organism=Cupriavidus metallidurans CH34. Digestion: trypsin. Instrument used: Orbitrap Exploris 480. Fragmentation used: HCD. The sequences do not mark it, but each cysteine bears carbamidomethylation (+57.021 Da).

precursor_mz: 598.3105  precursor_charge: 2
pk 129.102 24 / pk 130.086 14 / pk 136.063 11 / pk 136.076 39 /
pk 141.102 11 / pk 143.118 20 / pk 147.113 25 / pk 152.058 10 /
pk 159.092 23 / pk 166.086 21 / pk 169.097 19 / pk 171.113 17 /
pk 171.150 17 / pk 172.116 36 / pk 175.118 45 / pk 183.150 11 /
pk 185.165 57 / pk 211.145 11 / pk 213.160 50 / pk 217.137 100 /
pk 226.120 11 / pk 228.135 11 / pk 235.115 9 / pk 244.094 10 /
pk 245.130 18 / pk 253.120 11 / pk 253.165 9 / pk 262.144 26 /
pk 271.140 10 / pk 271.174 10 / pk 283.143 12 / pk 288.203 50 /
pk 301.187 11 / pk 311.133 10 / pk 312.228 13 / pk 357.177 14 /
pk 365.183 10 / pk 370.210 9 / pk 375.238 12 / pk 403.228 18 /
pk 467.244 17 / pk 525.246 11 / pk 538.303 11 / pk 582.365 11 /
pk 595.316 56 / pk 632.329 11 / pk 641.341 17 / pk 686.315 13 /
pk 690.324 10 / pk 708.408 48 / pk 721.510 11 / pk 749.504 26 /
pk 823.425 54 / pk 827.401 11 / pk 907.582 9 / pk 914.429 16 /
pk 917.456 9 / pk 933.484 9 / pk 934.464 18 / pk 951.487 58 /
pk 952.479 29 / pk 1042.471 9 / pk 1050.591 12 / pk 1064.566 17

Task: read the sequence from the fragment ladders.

Precursor m/z 598.3105, charge 2+, neutral mass 1194.606 Da.

y series | from C-terminus | start H2O + H+ (19.018):
y1 175.118: +156.100 = R
y3 375.238: +200.120 = perhaps L/I + S, or T + V (order unknown)
y4 538.303: +163.065 = Y
y5 595.316: +57.013 = G
y6 708.408: +113.092 = L/I
y7 823.425: +115.017 = D
y8 951.487: +128.062 = Q
y9 1064.566: +113.079 = L/I
Going from the last y ion to the whole peptide (MH+): 131.05 = M

The b ions, taken from the N-terminus, build up from a proton (1.007):
b2 245.130: +244.123 = perhaps F + P, or L/I + M (order unknown)
b ion 934.464: +689.334 = a stretch that the mass alone does not identify
The whole peptide (MH+ - H2O) lies 243.14 above the last b ion, matching perhaps D + K, or R + S (order unknown)

Across the two ladders, b 934.464 to the complement of y 375.238: 113.08 = L/I
Across the two ladders, b 934.464 to the complement of y 175.118: 87.04 = S

Match: MLQDLGYISR, calculated mass 1194.607 Da. The masses do not tell L from I, so that choice is not read from the ladders.

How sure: firm
Labelled peaks: 136.076 -> Imm-Y, 175.118 -> y1+, 217.137 -> a2+, 245.130 -> b2+, 357.177 -> int. LQD, 375.238 -> y3+, 467.244 -> y8-H2O++, 538.303 -> y4+, 595.316 -> y5+, 708.408 -> y6+, 823.425 -> y7+, 933.484 -> y8-H2O+, 934.464 -> b8+, 951.487 -> y8+, 1064.566 -> y9+